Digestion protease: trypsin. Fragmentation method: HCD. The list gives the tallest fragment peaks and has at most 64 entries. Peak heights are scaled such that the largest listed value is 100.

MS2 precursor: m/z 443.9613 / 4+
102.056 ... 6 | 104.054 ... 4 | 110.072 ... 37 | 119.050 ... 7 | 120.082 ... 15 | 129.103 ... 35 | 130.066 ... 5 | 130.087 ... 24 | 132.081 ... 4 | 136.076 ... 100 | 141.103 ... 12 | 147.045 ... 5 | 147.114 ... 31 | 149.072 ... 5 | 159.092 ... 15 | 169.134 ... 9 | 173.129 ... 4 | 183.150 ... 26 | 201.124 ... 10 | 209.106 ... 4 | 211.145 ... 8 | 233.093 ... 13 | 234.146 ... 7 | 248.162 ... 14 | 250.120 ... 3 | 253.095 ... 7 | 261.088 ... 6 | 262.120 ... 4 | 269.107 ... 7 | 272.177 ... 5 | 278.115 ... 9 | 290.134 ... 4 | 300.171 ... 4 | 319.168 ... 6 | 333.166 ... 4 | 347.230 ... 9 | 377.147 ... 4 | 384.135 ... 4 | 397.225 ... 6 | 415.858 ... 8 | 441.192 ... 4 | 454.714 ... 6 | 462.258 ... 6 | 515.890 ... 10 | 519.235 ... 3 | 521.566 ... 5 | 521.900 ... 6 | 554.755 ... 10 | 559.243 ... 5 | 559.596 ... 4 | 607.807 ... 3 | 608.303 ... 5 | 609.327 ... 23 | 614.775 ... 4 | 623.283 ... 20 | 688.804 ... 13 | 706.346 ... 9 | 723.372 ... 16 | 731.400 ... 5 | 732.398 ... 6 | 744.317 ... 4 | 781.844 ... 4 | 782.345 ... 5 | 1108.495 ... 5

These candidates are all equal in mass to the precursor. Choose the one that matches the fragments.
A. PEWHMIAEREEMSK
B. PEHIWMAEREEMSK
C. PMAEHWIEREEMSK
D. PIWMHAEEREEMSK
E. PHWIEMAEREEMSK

Selected: D, PIWMHAEEREEMSK. How many b and y ions does each candidate match? 4 for A, 4 for B, 4 for C, 13 for D and 4 for E.

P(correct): 99%
Labelled peaks:
- 102.056: Imm-E
- 104.054: Imm-M
- 110.072: Imm-H
- 129.103: y1-H2O
- 130.087: y1-NH3
- 147.114: y1
- 159.092: Imm-W
- 183.150: a2
- 211.145: b2
- 234.146: y2
- 333.166: b5^2
- 397.225: b3
- 415.858: y10^3
- 454.714: y7^2
- 519.235: y8^2
- 521.566: y12^3
- 521.900: y12^3 isotope
- 554.755: y9^2
- 614.775: y10-NH3^2
- 688.804: y11^2
- 781.844: y12^2
- 782.345: y12^2 isotope
- 1108.495: y9